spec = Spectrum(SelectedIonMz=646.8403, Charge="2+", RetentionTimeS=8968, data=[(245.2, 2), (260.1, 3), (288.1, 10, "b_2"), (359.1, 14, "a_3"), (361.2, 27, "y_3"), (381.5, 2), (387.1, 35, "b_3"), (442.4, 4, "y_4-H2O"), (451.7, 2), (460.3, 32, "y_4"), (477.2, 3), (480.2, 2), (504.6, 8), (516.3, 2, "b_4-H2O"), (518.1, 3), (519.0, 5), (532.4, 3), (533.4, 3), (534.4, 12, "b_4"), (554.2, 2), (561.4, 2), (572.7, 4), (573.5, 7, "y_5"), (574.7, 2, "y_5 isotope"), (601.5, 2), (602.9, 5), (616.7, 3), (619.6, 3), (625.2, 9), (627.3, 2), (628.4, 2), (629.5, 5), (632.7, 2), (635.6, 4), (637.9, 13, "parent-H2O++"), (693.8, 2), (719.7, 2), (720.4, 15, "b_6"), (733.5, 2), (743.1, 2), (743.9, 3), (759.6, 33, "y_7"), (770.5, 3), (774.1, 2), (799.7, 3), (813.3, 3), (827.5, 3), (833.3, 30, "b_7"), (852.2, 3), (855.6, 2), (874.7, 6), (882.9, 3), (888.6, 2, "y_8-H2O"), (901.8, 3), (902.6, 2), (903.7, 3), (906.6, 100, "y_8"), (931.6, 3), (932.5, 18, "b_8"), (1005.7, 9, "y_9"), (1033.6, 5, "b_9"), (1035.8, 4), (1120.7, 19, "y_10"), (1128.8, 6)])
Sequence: [Carbamyl]-EDVFDAIVTLK
Confidence in the match: 90%
Mods: carbamylation on the N-terminus | Theoretical neutral mass: 1291.6660 Da | Bond coverage: 8 of 10 | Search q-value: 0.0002 | Stretches of unproven order: D5-A6, L10-K11

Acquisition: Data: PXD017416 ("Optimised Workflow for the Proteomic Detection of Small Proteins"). Species of origin: Bacillus subtilis subsp. subtilis str. 168. Recorded for this sample: strain: 168 trp+; material: cells; extract: Lys-C digest; method: LTQ Orbitrap Elite, CID. Fragmentation technique: CID. The fragment scans are low resolution (about ±0.5 m/z).